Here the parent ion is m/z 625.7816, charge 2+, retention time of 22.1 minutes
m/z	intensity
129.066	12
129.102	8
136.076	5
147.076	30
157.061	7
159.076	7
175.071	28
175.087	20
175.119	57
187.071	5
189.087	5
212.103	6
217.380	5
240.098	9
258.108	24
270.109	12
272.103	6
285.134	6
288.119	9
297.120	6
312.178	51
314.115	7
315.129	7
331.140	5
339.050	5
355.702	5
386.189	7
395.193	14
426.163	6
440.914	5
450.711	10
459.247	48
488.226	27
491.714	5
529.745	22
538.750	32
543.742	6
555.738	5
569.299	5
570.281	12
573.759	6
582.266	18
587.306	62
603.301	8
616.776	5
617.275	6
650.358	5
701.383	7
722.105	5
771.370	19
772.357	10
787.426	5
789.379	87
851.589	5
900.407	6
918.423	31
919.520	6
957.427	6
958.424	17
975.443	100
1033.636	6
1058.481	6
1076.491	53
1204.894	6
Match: SSTGEW[Oxidation]QFHR [75%]; or other [25%]
Observed mass: 1249.549 Da
Fragment assignments:
* 975.443 = y7
* 789.379 = y5
* 587.306 = y4
* 175.119 = y1
* 1076.491 = y8
* 312.178 = y2
* 459.247 = y3
* 538.750 = y8 2+
* 918.423 = y6
* 147.076 = a2
* 175.071 = b2
* 488.226 = y7 2+
* 258.108 = b3-H2O
* 529.745 = y8-H2O 2+
* 582.266 = y9 2+
* 958.424 = y7-NH3
* 395.193 = y5 2+
* 270.109 = internal TGE-H2O
* 570.281 = y4-NH3
* 772.357 = y5-NH3
* 450.711 = y6-H2O 2+
* 288.119 = internal TGE
* 315.129 = b4-H2O
* 157.061 = b2-H2O
* 159.076 = internal TG
* 285.134 = internal FH
* 1058.481 = y8-H2O
* 957.427 = y7-H2O
* 617.275 = precursor-H2O 2+ iso1
* 900.407 = y6-H2O
* 331.140 = internal W[Oxidation]Q
* 189.087 = internal ST
* 616.776 = precursor-H2O 2+
* 187.071 = internal GE

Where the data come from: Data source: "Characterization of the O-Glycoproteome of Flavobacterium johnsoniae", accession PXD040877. Source species: Flavobacterium johnsoniae UW101. Recorded for this sample: strain: UW101; extract: SDS-PAGE gel bands, trypsin digest. Cleavage enzyme: trypsin. Tandem mass spectra were obtained on Orbitrap Fusion Lumos.